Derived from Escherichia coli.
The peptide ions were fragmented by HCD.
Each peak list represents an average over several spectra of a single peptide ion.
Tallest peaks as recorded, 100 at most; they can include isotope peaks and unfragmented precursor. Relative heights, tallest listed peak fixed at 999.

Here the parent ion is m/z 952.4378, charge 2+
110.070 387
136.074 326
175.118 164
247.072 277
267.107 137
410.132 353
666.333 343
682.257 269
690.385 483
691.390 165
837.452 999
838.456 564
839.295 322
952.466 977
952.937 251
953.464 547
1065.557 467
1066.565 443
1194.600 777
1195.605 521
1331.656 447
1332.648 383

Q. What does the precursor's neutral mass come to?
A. The expression (m/z − 1.00728) × 2 evaluates to 1902.861 Da.

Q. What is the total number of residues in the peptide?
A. It has 15 residues.

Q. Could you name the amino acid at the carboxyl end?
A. R = arginine.

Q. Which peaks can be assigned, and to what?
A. 175.118 (y(1)+ +R) | 690.385 (y(6)+) | 837.452 (y(7)+ +F) | 1065.557 (y(9)+ +ID) | 1194.600 (y(10)+ +E) | 1331.656 (y(11)+ +H) | 666.333 (y(11)++) | 247.072 (b(2)+ +MD) | 410.132 (b(3)+ +Y) | 839.295 (b(6)+ +YHE) | 267.107 (internal-HE) | 110.070 (H immonium) | 136.074 (Y immonium) | 691.390 (y(6)+ iso1) | 838.456 (y(7)+ iso1) | 1066.565 (y(9)+ iso1) | 1195.605 (y(10)+ iso1) | 1332.648 (y(11)+ iso1)

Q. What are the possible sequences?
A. MDYYHEIDFPSLFAR
How sure: high, 99%
Runners-up: none in contention

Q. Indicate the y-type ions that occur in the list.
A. y1, y6, y7, y9, y10 and y11.